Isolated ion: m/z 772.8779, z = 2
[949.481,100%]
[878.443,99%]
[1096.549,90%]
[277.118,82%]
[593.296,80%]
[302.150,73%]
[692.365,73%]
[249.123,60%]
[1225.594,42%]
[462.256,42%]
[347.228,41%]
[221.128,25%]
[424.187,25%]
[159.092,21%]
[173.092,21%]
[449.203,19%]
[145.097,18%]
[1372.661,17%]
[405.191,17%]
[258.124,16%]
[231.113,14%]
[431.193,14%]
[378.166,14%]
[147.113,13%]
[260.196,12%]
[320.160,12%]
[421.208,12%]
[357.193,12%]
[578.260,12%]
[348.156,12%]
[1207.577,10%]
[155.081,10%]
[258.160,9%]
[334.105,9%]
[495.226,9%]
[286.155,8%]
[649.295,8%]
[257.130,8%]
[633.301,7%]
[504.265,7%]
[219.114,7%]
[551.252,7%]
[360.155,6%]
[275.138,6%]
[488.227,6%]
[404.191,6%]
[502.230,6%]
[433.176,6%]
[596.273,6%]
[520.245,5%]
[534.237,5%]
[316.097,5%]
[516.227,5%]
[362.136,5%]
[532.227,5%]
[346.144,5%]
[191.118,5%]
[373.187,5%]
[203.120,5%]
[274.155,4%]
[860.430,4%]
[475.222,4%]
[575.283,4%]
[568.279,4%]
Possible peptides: {"ATFEFAWVMDSLK": "99%"}
PTMs: none
Molecular formula: C73H105N15O20S
Theoretical neutral mass: 1543.7381 Da
Precursor mass error: +2.0 ppm
Matched intensity: 93%
Bond coverage: 11 of 12
Order not fixed by the main ion series: A1-T2
Peak annotations:
y8 949.481
y7 878.443
y9 1096.549
FE internal 277.118
y5 593.296
b3-H2O 302.150
y6 692.365
TF internal 249.123
y10 1225.594
y4 462.256
y3 347.228
TF-CO internal 221.128
FEF internal 424.187
immonium W 159.092
b2 173.092
b4 449.203
a2 145.097
y11 1372.661
FAW internal 405.191
AW internal 258.124
TF-H2O internal 231.113
b4-H2O 431.193
TFE internal 378.166
y1 147.113
y2 260.196
b3 320.160
a4 421.208
AWV internal 357.193
b5-H2O 578.260
EFA internal 348.156
y10-H2O 1207.577
b2-H2O 155.081
WV-CO internal 258.160
MDS internal 334.105
FEFA internal 495.226
WV internal 286.155
b6-H2O 649.295
FA internal 219.114
TFE-H2O internal 360.155
VMDS internal 433.176
b5 596.273
EFAW internal 534.237
MDS-H2O internal 316.097
VMD internal 346.144
FA-CO internal 191.118
y7-H2O 860.430
y5-H2O 575.283
a5 568.279

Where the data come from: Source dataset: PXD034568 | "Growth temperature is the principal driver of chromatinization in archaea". The sample: organism: Methanomassiliicoccus luminyensis; strain: DSM 25720; material: cells; extract: whole cell extract; time: 10 days growth. Proteins were proteolysed with trypsin. Fragment spectra were generated by HCD and measured on Q Exactive.